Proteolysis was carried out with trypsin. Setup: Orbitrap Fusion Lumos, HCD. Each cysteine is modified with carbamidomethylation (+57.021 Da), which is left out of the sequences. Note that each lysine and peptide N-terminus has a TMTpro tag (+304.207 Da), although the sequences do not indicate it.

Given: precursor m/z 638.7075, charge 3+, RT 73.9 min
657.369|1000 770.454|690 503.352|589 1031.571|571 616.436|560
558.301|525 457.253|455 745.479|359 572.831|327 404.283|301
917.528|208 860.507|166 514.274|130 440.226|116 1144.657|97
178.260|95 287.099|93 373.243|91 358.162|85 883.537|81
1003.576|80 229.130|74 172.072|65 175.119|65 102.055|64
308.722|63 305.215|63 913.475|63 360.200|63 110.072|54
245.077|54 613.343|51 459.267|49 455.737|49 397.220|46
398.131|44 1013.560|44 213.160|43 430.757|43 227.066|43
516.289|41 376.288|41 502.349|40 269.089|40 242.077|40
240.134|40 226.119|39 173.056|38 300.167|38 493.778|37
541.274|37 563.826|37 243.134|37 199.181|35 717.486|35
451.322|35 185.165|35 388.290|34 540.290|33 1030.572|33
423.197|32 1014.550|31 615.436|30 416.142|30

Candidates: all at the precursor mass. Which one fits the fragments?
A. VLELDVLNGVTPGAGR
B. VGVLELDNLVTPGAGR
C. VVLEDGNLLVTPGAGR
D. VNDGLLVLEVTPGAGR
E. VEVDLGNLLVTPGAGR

Candidate C. b and y ion matches: 7 for A, 9 for B, 16 for C, 7 for D and 13 for E.

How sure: 99%
Ions assigned: 175.119 -> y1 | 360.200 -> y4 | 457.253 -> y5 | 229.130 -> y5^2 | 558.301 -> y6 | 657.369 -> y7 | 770.454 -> y8 | 883.537 -> y9 | 404.283 -> b1 | 503.352 -> b2 | 616.436 -> b3 | 745.479 -> b4 | 860.507 -> b5 | 917.528 -> b6 | 1031.571 -> b7 | 1144.657 -> b8 | 440.226 -> y5-17 | 540.290 -> y6-18 | 541.274 -> y6-17 | 1013.560 -> b7-18 | 1014.550 -> b7-17 | 376.288 -> a1 | 717.486 -> a4 | 1003.576 -> a7 | 172.072 -> int(GN) | 173.056 -> int(DG) | 185.165 -> int(VL-28) | 213.160 -> int(VL) | 226.119 -> int(PGA) | 227.066 -> int(ED-18) | 243.134 -> int(LE) | 245.077 -> int(ED) | 287.099 -> int(DGN) | 358.162 -> int(LED) | 416.142 -> int(EDGN) | 102.055 -> immonium E | 305.215 -> tag ion